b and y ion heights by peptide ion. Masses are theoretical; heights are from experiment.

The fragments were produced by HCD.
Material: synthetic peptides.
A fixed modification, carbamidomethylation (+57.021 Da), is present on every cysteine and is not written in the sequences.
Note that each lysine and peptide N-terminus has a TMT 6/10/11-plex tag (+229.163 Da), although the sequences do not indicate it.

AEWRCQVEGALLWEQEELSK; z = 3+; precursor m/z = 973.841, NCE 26
376.28: 36.0 = y1
430.25: 14.0 = b2
463.31: 51.0 = y2
546.29: 8.0 = y7 2+
576.39: 26.0 = y3
580.30: 9.0 = b7 2+
644.82: 15.0 = b8 2+
705.43: 24.0 = y4
708.85: 13.0 = b10 2+
765.39: 63.0 = b11 2+
821.93: 100.0 = b12 2+
834.48: 34.0 = y5
914.97: 36.0 = b13 2+
962.54: 25.0 = y6
979.49: 54.0 = b14 2+
1043.52: 31.0 = b15 2+
1091.58: 29.0 = y7
1108.04: 26.0 = b16 2+
1172.57: 27.0 = b17 2+
1229.11: 9.0 = b18 2+
1272.62: 16.0 = b19 2+
1277.66: 24.0 = y8

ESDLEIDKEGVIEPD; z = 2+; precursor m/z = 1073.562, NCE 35
134.04: 5.0 = y1
231.10: 27.0 = y2
359.21: 23.0 = b1
446.24: 9.0 = b2
561.27: 74.0 = b3
674.36: 12.0 = b4
694.89: 14.0 = b8 2+
759.41: 30.0 = b9 2+
787.92: 86.0 = b10 2+
803.40: 33.0 = b5
837.45: 100.0 = b11 2+
894.00: 66.0 = b12 2+
916.48: 11.0 = b6
958.52: 94.0 = b13 2+
1031.51: 47.0 = b7
1115.61: 11.0 = y8
1230.64: 5.0 = y9
1343.73: 3.0 = y10
1517.81: 4.0 = b9
1673.90: 3.0 = b11

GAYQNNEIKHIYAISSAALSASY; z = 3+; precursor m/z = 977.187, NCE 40
182.08: 20.5 = y1
269.11: 24.4 = y2
287.19: 5.1 = b1
358.23: 10.3 = b2
521.29: 25.6 = b3
649.35: 23.1 = b4
738.91: 84.7 = b9 2+
763.39: 12.8 = b5
807.44: 100.0 = b10 2+
863.99: 24.4 = b11 2+
877.44: 15.4 = b6
945.52: 24.4 = b12 2+
981.04: 20.5 = b13 2+
1006.48: 15.4 = b7
1037.58: 6.4 = b14 2+
1119.56: 6.4 = b8

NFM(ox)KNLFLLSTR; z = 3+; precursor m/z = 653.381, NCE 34
175.12: 100.0 = y1
276.17: 10.9 = y2
344.21: 40.6 = b1
363.20: 12.5 = y3
476.28: 14.1 = y4
491.28: 15.6 = b2
498.29: 9.4 = b4 2+
555.31: 25.0 = b5 2+
589.37: 25.0 = y5
611.85: 42.2 = b6 2+
660.91: 26.6 = y9 2+
685.39: 34.4 = b7 2+
734.43: 6.2 = y10 2+
736.44: 25.0 = y6
741.93: 31.2 = b8 2+
798.47: 10.9 = b9 2+
807.97: 6.2 = y11 2+
841.99: 4.7 = b10 2+
849.52: 9.4 = y7
892.51: 6.2 = b11 2+
963.56: 6.2 = y8

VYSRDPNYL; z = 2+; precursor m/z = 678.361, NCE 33
132.10: 1.0 = y1
295.17: 9.0 = y2
329.24: 21.0 = b1
368.22: 6.0 = b4 2+
425.73: 100.0 = b5 2+
474.26: 2.0 = b6 2+
492.30: 6.0 = b2
506.26: 12.0 = y4
531.28: 18.0 = b7 2+
579.33: 4.0 = b3
612.81: 22.0 = b8 2+
735.44: 2.0 = b4
777.39: 1.0 = y6
850.46: 9.0 = b5
864.42: 3.0 = y7
1027.48: 15.0 = y8
1061.56: 2.0 = b7

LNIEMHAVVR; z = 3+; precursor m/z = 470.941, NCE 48
175.12: 33.0 = y1
274.19: 6.0 = y2
291.18: 5.0 = y5 2+
343.25: 40.0 = b1
373.26: 11.0 = y3
444.29: 34.0 = y4
457.30: 100.0 = b2
570.38: 19.0 = b3
581.35: 10.0 = y5
699.42: 21.0 = b4
712.39: 3.0 = y6
830.46: 3.0 = b5
841.43: 2.0 = y7

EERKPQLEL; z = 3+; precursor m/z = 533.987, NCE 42
132.10: 40.0 = y1
261.14: 13.3 = y2
322.68: 33.3 = b3 2+
359.21: 66.7 = b1
374.23: 3.3 = y3
478.80: 100.0 = y6 2+
488.26: 40.0 = b2
501.31: 20.0 = b4 2+
549.84: 76.7 = b5 2+
556.85: 20.0 = y7 2+
599.34: 23.3 = y5
613.87: 16.7 = b6 2+
621.37: 40.0 = y8 2+
644.36: 33.3 = b3
670.41: 3.3 = b7 2+
956.60: 6.7 = y6

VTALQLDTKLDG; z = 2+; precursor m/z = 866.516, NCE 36
329.24: 94.0 = b1
430.29: 46.0 = b2
501.32: 62.0 = b3
614.41: 52.0 = b4
661.41: 16.0 = y4
714.94: 46.0 = b9 2+
742.47: 46.0 = b5
762.46: 79.0 = y5
771.49: 26.0 = b10 2+
829.00: 100.0 = b11 2+
855.55: 20.0 = b6
877.48: 28.0 = y6
970.58: 47.0 = b7
990.57: 27.0 = y7
1071.62: 8.0 = b8
1118.63: 22.0 = y8
1231.71: 13.0 = y9
1302.75: 10.0 = y10
1403.79: 19.0 = y11

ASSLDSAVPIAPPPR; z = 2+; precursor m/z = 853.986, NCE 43
175.12: 22.7 = y1
272.17: 20.5 = y2
301.21: 48.9 = b1
369.22: 29.6 = y3
388.24: 35.2 = b2
466.28: 100.0 = y4
475.27: 35.2 = b3
537.31: 20.5 = y5
588.36: 17.1 = b4
650.40: 3.4 = y6
703.38: 69.3 = b5
747.45: 29.6 = y7
790.41: 51.1 = b6
846.52: 6.8 = y8
861.45: 71.6 = b7
917.56: 5.7 = y9
960.52: 39.8 = b8
1004.59: 42.1 = y10
1057.57: 2.3 = b9
1119.62: 6.8 = y11
1170.66: 2.3 = b10
1232.70: 2.3 = y12
1319.73: 4.5 = y13
1406.76: 6.8 = y14

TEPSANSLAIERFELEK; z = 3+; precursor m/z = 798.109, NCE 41
331.22: 57.0 = b1
376.28: 62.0 = y1
460.26: 100.0 = b2
505.32: 28.0 = y2
525.81: 20.0 = y6 2+
557.31: 4.0 = b3
590.33: 3.0 = y7 2+
618.40: 29.0 = y3
644.35: 20.0 = b4
646.87: 3.0 = y8 2+
682.39: 5.0 = y9 2+
715.38: 24.0 = b5
738.93: 4.0 = y10 2+
747.45: 16.0 = y4
749.91: 6.0 = b12 2+
782.45: 6.0 = y11 2+
829.43: 17.0 = b6
839.47: 4.0 = y12 2+
874.99: 4.0 = y13 2+
887.96: 6.0 = b14 2+
894.51: 21.0 = y5
916.46: 27.0 = b7
918.51: 6.0 = y14 2+
967.03: 41.0 = y15 2+
1029.54: 11.0 = b8
1031.55: 5.0 = y16 2+
1050.61: 3.0 = y6
1100.58: 16.0 = b9
1213.66: 4.0 = b10
1342.71: 2.0 = b11
1363.78: 3.0 = y9

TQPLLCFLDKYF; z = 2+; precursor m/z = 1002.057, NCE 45
331.22: 98.0 = b1
459.28: 100.0 = b2
556.33: 18.0 = b3
669.41: 40.0 = b4
686.41: 36.0 = y3
782.50: 18.0 = b5
801.43: 9.0 = y4
914.52: 16.0 = y5
942.53: 11.0 = b6
1061.59: 8.0 = y6
1089.60: 3.0 = b7
1221.62: 5.0 = y7
1317.71: 2.0 = b9
1334.70: 2.0 = y8

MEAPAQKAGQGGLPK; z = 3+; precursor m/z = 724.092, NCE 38
237.17: 1.0 = y2 2+
361.21: 25.0 = b1
376.28: 12.0 = y1
473.33: 100.0 = y2
490.25: 47.0 = b2
561.29: 33.0 = b3
586.41: 4.0 = y3
607.85: 17.0 = b7 2+
643.37: 8.0 = b8 2+
657.42: 6.0 = y9 2+
658.34: 3.0 = b4
671.88: 6.0 = b9 2+
700.46: 15.0 = y5
721.45: 4.0 = y10 2+
729.38: 5.0 = b5
735.91: 9.0 = b10 2+
756.97: 2.0 = y11 2+
764.42: 6.0 = b11 2+
792.93: 15.0 = b12 2+
805.49: 22.0 = y12 2+
828.51: 2.0 = y6
841.01: 8.0 = y13 2+
849.47: 12.0 = b13 2+
857.44: 6.0 = b6
885.54: 11.0 = y7
905.53: 5.0 = y14 2+
956.57: 7.0 = y8

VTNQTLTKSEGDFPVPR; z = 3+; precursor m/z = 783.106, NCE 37
175.12: 17.0 = y1
272.17: 19.0 = y2
329.24: 22.0 = b1
371.24: 1.0 = y3
430.29: 8.0 = b2
468.29: 13.0 = y4
544.33: 8.0 = b3
615.36: 100.0 = y5
672.39: 10.0 = b4
672.92: 6.0 = b8 2+
680.87: 3.0 = y10 2+
716.43: 4.0 = b9 2+
730.39: 2.0 = y6
731.40: 4.0 = y11 2+
773.44: 9.0 = b5
780.95: 6.0 = b10 2+
787.41: 9.0 = y7
787.94: 3.0 = y12 2+
809.46: 3.0 = b11 2+
838.46: 3.0 = y13 2+
866.98: 60.0 = b12 2+
886.52: 6.0 = b6
902.49: 2.0 = y14 2+
916.45: 3.0 = y8
940.51: 13.0 = b13 2+
959.52: 4.0 = y15 2+
987.57: 4.0 = b7
989.04: 3.0 = b14 2+
1003.48: 8.0 = y9
1010.04: 9.0 = y16 2+
1038.57: 3.0 = b15 2+
1087.10: 6.0 = b16 2+
1360.74: 2.0 = y10
1461.79: 2.0 = y11